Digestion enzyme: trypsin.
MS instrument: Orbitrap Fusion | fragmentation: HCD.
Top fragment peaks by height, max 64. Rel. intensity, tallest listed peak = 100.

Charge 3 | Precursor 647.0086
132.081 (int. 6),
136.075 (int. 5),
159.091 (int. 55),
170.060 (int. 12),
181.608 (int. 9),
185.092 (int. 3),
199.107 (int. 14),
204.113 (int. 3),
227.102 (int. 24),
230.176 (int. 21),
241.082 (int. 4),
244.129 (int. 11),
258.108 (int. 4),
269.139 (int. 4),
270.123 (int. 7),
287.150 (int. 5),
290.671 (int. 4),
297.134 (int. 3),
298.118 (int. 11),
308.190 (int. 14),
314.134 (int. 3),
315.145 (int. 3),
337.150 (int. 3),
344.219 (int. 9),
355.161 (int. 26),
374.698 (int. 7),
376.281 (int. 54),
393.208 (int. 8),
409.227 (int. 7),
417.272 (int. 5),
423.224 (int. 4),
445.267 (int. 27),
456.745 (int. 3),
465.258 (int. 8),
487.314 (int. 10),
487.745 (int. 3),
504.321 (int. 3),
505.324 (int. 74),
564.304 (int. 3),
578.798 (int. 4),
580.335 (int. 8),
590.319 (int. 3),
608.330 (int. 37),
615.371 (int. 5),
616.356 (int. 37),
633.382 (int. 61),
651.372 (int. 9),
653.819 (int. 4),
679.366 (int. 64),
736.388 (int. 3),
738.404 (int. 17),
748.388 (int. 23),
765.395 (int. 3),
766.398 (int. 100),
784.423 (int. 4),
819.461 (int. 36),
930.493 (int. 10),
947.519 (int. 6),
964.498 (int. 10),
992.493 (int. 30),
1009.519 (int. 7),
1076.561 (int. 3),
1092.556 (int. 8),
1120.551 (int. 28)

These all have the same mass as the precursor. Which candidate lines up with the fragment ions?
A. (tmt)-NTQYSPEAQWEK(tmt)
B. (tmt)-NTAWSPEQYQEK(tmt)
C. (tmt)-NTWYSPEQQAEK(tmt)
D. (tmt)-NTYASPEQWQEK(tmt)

(tmt)-NTYASPEQWQEK(tmt) (D). b and y ions matched in the spectrum: 7 for A, 5 for B, 4 for C and 13 for D.

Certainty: secure
Annotation:
mz,ion
766.398,b5+
505.324,y2+
679.366,b4+
633.382,y3+
159.091,imm(W)
376.281,y1+
608.330,b3+
616.356,y3-NH3+
819.461,y4+
992.493,b7+
1120.551,b8+
445.267,b2+
355.161,internal-PEQ
227.102,internal-PE
748.388,b5-H2O+
738.404,a5+
308.190,y3-H2O++
199.107,internal-PE-CO
487.314,y2-H2O+
964.498,a7+
930.493,y5-NH3+
344.219,b1+
651.372,a4+
1092.556,a8+
465.258,y5-H2O++
580.335,a3+
947.519,y5+
615.371,y3-H2O+
136.075,imm(Y)
417.272,a2+
258.108,internal-EQ
578.798,y7-NH3++
185.092,internal-SP
590.319,b3-H2O+
314.134,internal-SPE
337.150,internal-PEQ-H2O
1076.561,y6+